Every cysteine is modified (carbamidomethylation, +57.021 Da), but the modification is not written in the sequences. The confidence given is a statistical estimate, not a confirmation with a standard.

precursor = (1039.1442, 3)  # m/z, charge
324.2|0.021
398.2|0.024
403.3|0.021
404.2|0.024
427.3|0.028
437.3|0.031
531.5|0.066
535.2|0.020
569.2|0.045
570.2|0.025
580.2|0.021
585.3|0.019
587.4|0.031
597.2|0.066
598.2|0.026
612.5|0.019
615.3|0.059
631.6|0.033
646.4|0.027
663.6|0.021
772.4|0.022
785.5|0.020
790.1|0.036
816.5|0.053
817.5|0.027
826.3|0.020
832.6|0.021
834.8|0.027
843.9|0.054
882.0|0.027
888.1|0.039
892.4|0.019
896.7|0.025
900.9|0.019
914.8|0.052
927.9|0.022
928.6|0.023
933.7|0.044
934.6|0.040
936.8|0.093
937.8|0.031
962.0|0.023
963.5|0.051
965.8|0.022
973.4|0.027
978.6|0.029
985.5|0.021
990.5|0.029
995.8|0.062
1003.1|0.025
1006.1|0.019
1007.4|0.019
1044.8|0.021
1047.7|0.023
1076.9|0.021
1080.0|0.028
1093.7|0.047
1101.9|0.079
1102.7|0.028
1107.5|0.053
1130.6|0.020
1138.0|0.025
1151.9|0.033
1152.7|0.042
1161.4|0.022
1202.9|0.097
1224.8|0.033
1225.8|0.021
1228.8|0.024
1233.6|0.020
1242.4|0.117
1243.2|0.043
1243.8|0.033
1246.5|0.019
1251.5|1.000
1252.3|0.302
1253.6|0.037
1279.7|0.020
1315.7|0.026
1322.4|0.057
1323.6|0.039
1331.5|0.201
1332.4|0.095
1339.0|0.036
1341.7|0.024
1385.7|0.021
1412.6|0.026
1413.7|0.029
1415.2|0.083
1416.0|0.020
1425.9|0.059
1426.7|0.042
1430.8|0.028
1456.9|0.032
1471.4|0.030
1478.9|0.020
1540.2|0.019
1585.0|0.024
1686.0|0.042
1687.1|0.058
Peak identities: 403.3 y(3) +DLR | 531.5 y(4) +K | 646.4 y(5) +D | 832.6 y(7) +SV | 933.7 y(8) +T | 1224.8 y(10) +YQ | 1425.9 y(12) +SN | 1686.0 y(14) +FL | 936.8 y(16)^2 +AD | 1202.9 y(21)^2 | 1251.5 y(22)^2 +P | 1331.5 y(23)^2 +C | 615.3 b(5) | 1315.7 b(12) | 1430.8 b(13) +D | 1471.4 b(26)^2 | 1242.4 y(22)-H2O^2 | 1225.8 y(10) M+1 | 1426.7 y(12) M+1
Proposed sequence: FGSYCPTTCGIADFLSNYQTSVDKDLR 0.99
Elemental formula: C135H203N35O46S2
Precursor error: +1.4 ppm
Explained intensity: 42%
Bond coverage: 14 of 26
Precursor neutral mass: 3114.411 Da
Residues the ladder does not order: F1-Y4, T7-I11, F14-L15, S16-N17, Y18-Q19, S21-V22, D25-L26

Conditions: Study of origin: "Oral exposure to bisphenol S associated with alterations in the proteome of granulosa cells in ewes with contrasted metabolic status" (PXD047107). Organism(s): Ovis aries. Sample conditions: strain: Ile-de-France; material: granulosa cells from preovulatory follicles; fraction: gel band 1. The enzyme used for digestion was trypsin. The spectra were recorded on LTQ Orbitrap Velos. Fragment masses are of low resolution, good to about 0.5 m/z.